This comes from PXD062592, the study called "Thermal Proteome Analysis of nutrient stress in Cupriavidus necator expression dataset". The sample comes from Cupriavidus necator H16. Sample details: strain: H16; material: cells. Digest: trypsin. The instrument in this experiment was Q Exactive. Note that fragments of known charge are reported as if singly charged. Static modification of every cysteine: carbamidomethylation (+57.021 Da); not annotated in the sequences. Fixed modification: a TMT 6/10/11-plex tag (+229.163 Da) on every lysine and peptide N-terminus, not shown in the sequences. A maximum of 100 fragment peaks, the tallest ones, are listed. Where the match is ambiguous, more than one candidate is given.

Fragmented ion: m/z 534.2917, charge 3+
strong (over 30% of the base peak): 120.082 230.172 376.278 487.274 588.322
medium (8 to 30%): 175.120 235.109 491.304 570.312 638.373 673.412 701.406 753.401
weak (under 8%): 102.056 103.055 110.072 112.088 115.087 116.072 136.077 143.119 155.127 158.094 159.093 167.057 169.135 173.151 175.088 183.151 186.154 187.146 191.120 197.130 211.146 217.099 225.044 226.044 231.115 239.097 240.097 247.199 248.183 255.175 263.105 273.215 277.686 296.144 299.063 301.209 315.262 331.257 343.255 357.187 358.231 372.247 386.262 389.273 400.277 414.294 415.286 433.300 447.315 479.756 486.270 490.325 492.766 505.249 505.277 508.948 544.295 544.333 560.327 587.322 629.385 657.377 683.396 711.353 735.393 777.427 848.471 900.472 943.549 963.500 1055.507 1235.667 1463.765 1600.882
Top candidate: AADTLFDFDK
Match probability: 99%
Could also be: none
Mods: only the fixed ones | Chemical formula: C68[13C]8H115N13[15N]2O22 | Theoretical neutral mass: 1599.8550 Da | Mass error: -1.1 ppm | Explained intensity: 73% | Bond coverage: 9 of 9 | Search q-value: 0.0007 | From protein: OmpA family protein (H16_A0788, Q0KDI6) | Position in protein: 97-106 | Precursor neutral mass: 1599.853 Da | Specificity: one end was not made by the enzyme
Peaks accounted for:
120.082: F immonium
230.172: tag ion
235.109: int(FD-CO)
263.105: int(FD)
273.215: a1
301.209: b1
372.247: b2
376.278: y1
487.274: b3
491.304: y2
560.327: a4
570.312: b4-H2O
588.322: b4
638.373: y3
673.412: a5
683.396: b5-H2O
701.406: b5
735.393: y4-H2O
753.401: y4
848.471: b6
900.472: y5
963.500: b7